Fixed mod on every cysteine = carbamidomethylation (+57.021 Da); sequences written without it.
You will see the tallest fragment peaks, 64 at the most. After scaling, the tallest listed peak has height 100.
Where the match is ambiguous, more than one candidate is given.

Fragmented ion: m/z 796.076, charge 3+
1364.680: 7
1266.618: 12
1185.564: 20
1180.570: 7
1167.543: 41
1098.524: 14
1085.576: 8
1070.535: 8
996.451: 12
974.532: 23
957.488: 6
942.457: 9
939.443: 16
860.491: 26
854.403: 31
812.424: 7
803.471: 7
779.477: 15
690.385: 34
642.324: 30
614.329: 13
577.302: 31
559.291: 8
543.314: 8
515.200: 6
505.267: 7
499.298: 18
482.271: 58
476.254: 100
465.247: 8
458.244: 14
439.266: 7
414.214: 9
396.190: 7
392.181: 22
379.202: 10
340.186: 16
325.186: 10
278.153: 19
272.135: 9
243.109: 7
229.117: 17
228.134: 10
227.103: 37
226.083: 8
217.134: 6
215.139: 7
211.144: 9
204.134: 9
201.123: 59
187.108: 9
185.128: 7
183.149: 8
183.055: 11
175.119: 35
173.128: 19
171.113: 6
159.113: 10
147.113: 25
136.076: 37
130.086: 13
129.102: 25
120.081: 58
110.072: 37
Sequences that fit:
* DIYLHPDPFSVQNGLLTPTMK [0.99]
Modifications: none | Theoretical neutral mass: 2385.2039 Da | Cleavages seen: 16 of 20 | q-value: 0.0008
Assigned peaks:
ion	m/z
Imm-H	110.072
Imm-F	120.081
y1-H2O	129.102
y1-NH3	130.086
Imm-Y	136.076
y1	147.113
int(SV-CO)	159.113
int(GL)	171.113
int(SV)	187.108
a2	201.123
int(LT)	215.139
int(VQ)	228.134
b2	229.117
int(QN)	243.109
y2	278.153
y3	379.202
b3	392.181
int(YLH)	414.214
y4-H2O	458.244
y4	476.254
b4	505.267
y5-H2O	559.291
y5	577.302
a5	614.329
b5	642.324
y6	690.385
y7	803.471
b7	854.403
y8	860.491
y9	974.532
a9	1070.535
b9	1098.524
b10-H2O	1167.543
b10	1185.564
b11-H2O	1266.618

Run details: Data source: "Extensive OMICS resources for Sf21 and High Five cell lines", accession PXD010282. Organisms in this study: Spodoptera frugiperda and Trichoplusia ni. The sample: strain: Sf21; material: cells; extract: tryptic peptides, high pH reversed-phase prefractionated; method: MaxQuant Andromeda peak list, HCD FTMS. Protease for the digest: trypsin. Processing: isotope clusters collapsed and converted to charge 1; other peaks left as measured.